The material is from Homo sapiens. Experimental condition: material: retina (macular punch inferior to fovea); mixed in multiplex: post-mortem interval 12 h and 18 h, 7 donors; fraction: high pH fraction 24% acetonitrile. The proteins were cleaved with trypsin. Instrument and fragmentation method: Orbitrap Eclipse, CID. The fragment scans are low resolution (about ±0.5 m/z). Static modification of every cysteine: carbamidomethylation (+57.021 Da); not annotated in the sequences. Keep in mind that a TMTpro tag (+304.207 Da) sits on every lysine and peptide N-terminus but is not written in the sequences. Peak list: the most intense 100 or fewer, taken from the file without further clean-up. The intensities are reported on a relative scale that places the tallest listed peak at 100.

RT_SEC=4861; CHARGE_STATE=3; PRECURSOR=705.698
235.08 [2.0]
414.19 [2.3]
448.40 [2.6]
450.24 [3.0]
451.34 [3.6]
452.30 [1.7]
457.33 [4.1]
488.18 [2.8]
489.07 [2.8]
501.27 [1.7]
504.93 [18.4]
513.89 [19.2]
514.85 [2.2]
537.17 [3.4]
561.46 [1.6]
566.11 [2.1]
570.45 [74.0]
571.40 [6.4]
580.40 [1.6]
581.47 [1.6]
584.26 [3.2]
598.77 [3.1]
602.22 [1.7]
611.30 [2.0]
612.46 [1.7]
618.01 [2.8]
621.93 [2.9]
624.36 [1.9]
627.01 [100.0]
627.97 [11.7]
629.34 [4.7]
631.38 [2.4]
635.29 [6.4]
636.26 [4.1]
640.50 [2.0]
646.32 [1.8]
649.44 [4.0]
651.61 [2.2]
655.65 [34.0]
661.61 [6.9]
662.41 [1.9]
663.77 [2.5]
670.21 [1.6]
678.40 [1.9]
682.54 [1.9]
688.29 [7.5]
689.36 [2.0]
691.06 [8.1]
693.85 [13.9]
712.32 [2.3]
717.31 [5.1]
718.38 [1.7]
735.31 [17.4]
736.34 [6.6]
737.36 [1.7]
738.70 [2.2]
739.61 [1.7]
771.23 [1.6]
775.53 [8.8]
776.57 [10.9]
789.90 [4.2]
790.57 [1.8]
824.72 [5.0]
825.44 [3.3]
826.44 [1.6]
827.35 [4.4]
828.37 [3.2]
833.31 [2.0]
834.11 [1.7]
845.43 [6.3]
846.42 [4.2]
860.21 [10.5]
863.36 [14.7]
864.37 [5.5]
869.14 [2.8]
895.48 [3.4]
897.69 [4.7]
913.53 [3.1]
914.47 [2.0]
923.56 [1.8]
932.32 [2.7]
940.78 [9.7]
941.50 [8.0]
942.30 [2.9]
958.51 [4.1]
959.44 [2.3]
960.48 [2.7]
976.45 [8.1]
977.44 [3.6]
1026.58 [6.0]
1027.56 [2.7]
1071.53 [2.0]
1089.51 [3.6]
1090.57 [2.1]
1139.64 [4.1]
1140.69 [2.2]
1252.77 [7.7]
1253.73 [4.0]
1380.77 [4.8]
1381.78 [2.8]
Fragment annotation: 450.24 = y5, 537.17 = y6, 735.31 = y8, 863.36 = y9, 976.45 = y10, 1089.51 = y11, 624.36 = b3, 913.53 = b6, 1026.58 = b7, 513.89 = b7^2, 1139.64 = b8, 570.45 = b8^2, 1252.77 = b9, 627.01 = b9^2, 1380.77 = b10, 691.06 = b10^2, 789.90 = b12^2, 940.78 = b16^2, 717.31 = y8-18, 693.85 = y14-18^2, 895.48 = b6-18, 860.21 = b14-18^2, 718.38 = y8-18 13C, 736.34 = y8 13C, 864.37 = y9 13C, 914.47 = b6 13C, 977.44 = y10 13C, 1027.56 = b7 13C, 1090.57 = y11 13C, 1140.69 = b8 13C, 1253.73 = b9 13C, 1381.78 = b10 13C
Matches: {"ATFSDSLLIQPTSAGSTD": "very likely"}
Modified residues: only the fixed ones
Theoretical neutral mass: 2114.0704 Da
Intensity explained: 57%
Cleavages seen: 9 of 17
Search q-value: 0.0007
Protein match: Isoform 4 of Microtubule-associated protein 2 (MAP2, P11137-4)
Residues: 202-219
Species: Homo sapiens
Precursor neutral mass: 2114.072 Da